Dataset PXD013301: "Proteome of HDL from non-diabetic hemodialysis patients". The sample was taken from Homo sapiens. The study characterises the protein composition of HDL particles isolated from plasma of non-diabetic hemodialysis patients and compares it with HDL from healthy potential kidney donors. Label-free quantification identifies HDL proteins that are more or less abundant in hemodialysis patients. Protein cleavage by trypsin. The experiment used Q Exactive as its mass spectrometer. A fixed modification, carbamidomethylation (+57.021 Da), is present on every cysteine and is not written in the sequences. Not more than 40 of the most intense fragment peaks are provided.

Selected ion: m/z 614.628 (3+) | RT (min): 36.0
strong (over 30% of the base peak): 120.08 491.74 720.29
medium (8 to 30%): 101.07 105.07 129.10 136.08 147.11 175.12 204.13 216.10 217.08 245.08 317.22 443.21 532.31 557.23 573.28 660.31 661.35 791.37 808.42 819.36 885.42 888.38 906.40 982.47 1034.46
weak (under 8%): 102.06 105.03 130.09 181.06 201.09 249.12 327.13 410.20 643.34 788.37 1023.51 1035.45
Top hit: (+26.02)-DSGRDYVSQFEGSALGK
Confidence in the match: more likely than not
Explained peaks:
120.08 → immonium F
720.29 → b6
532.31 → y6
819.36 → b7
204.13 → y2
808.42 → y8
661.35 → y7
216.10 → int SQ
129.10 → y1-H2O
101.07 → immonium Q
1034.46 → b9
136.08 → immonium Y
557.23 → b5
317.22 → y3
888.38 → b8-H2O
147.11 → y1
791.37 → a7
906.40 → b8
102.06 → immonium E
201.09 → a2
130.09 → y1-NH3
1023.51 → y10
643.34 → y7-H2O